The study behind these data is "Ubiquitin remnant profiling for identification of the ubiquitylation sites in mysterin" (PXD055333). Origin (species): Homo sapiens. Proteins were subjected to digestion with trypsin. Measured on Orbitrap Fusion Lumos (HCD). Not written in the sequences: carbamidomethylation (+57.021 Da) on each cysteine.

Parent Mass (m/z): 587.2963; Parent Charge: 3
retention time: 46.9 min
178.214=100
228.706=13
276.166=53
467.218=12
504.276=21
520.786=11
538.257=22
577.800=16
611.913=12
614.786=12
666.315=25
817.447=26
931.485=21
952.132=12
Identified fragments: 276.17 y2, 504.28 y4, 817.45 y6, 931.49 y7, 467.22 b4, 538.26 b5, 666.32 b6
Candidate peptides:
* HESLAQYNAK(gg)LDTR (prob. 99%)
Mods: a diglycine remnant of ubiquitin on K10
Molecular formula: C74H118N24O26
Calculated monoisotopic mass: 1758.8649 Da
Precursor mass error: +1.2 ppm
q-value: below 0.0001
Protein's organism: Homo sapiens
Measured neutral mass: 1758.867 Da
Order not fixed by the main ion series: H1-L4, A9-K10, L11-D12, T13-R14